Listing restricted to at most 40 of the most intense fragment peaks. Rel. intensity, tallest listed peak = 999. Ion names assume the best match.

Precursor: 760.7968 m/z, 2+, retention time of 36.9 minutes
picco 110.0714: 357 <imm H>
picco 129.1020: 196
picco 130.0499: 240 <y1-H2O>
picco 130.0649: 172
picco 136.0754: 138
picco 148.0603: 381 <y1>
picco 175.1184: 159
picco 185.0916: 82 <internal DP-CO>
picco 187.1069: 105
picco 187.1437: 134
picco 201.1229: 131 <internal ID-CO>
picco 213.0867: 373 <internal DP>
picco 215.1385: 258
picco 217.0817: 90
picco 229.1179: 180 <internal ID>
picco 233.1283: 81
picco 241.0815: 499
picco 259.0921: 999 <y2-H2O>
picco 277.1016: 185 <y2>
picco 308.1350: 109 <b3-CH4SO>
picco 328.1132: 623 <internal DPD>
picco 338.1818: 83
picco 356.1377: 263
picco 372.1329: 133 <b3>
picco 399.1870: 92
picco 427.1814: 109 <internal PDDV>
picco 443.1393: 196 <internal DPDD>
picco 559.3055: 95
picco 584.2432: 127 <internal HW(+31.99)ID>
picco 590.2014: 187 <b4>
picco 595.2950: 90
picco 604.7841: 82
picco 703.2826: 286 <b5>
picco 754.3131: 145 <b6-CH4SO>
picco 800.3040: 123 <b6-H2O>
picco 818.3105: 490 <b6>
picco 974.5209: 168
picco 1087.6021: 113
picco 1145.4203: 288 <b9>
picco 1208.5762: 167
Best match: SM(+15.99)HW(+31.99)IDPDDVEE [low, 55%] or SMH(+15.99)W(+31.99)IDPDDVEE [very low, 10%]
Positional isomers that this scan does not fully resolve.
Neutral mass: 1519.579 Da

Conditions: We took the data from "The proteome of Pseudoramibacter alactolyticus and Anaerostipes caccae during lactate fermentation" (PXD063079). Organisms in this study: Anaerostipes caccae and Pseudoramibacter alactolyticus. The sample: material: cells; time: mid-exponential phase. Proteins were proteolysed with trypsin. The instrument was Q Exactive, and the fragmentation method was HCD.